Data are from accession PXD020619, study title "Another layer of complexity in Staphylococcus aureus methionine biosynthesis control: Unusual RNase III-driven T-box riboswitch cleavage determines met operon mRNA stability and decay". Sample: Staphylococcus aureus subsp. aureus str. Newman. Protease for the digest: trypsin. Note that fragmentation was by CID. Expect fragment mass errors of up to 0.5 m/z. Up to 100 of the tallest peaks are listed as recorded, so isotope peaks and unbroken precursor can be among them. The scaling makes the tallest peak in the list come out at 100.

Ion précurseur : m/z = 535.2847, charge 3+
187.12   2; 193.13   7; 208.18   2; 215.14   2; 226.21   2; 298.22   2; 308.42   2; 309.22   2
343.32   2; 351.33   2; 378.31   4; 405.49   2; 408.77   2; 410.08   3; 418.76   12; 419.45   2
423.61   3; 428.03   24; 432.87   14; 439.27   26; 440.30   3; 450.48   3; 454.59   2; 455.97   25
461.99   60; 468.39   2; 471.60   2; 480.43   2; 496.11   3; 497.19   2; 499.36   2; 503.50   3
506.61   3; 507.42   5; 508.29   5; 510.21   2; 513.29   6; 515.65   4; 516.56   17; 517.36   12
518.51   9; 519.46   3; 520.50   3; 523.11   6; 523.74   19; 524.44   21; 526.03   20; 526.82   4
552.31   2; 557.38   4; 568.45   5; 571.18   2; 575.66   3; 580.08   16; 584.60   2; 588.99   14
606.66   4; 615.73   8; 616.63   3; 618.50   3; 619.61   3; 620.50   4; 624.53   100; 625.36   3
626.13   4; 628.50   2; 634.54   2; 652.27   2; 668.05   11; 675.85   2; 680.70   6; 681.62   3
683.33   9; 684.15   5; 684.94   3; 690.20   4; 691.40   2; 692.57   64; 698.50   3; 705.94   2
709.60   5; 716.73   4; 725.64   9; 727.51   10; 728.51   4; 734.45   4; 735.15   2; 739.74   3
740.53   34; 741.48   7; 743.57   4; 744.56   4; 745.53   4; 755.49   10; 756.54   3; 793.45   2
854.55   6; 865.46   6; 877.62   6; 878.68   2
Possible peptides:
#1 GYK[+8.0142]AEGLHGDITQAK[+8.0142] (0.99)
Mods: a heavy SILAC label on K3 and a heavy SILAC label on K15
Formula: C57[13C]12H110N16[15N]4O23
Monoisotopic mass: 1602.8337 Da
Backbone bonds with an ion: 11 of 14
Organism: Staphylococcus aureus
Order taken from the database: G6-L7, I11-Q13
Fragment assignments:
226.21 y2
568.45 y5
683.33 y6
740.53 y7
439.27 y8(2+)
524.44 y10(2+)
588.99 y11(2+)
624.53 y12(2+)
692.57 y13(2+)
516.56 y14(3+)
428.03 b4
557.38 b5
727.51 b7
432.87 b8(2+)
725.64 b14(2+)
580.08 y11-18(2+)
728.51 b7 iso1
741.48 y7 iso1